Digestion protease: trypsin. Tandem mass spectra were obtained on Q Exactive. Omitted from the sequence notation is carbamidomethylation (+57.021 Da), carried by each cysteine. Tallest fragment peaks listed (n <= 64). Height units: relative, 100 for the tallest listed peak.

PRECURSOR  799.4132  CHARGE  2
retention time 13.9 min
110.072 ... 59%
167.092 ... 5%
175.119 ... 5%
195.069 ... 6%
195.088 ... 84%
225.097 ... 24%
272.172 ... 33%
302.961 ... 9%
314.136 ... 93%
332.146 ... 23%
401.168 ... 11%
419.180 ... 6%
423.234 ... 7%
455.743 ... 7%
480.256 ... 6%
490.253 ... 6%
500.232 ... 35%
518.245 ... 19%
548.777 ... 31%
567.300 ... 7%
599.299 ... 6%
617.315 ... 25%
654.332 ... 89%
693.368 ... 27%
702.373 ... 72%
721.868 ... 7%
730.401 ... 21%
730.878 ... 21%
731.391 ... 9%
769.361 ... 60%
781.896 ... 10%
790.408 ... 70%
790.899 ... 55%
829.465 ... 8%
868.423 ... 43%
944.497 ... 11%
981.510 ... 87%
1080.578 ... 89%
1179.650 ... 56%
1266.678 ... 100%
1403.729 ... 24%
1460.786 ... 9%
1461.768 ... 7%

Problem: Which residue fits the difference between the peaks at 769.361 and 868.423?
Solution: That is a gap of 99.062, so it matches valine (V) (residue mass 99.068).

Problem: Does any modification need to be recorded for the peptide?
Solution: No, none.

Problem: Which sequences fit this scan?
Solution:
1. HGHSVVLVDSGTHPR (99%)

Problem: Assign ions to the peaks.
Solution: 175.119 y1+; 272.172 y2+; 567.300 y5+; 654.332 y6+; 769.361 y7+; 868.423 y8+; 981.510 y9+; 1080.578 y10+; 1179.650 y11+; 1266.678 y12+; 1403.729 y13+; 702.373 y13++; 730.878 y14++; 195.088 b2+; 332.146 b3+; 419.180 b4+; 518.245 b5+; 617.315 b6+; 730.401 b7+; 829.465 b8+; 944.497 b9+; 693.368 y13-H2O++; 314.136 b3-H2O+; 401.168 b4-H2O+; 500.232 b5-H2O+; 599.299 b6-H2O+; 167.092 a2+; 490.253 a5+; 790.408 precursor-H2O++; 790.899 precursor-NH3++; 225.097 int HS; 423.234 int HSVV; 110.072 immonium H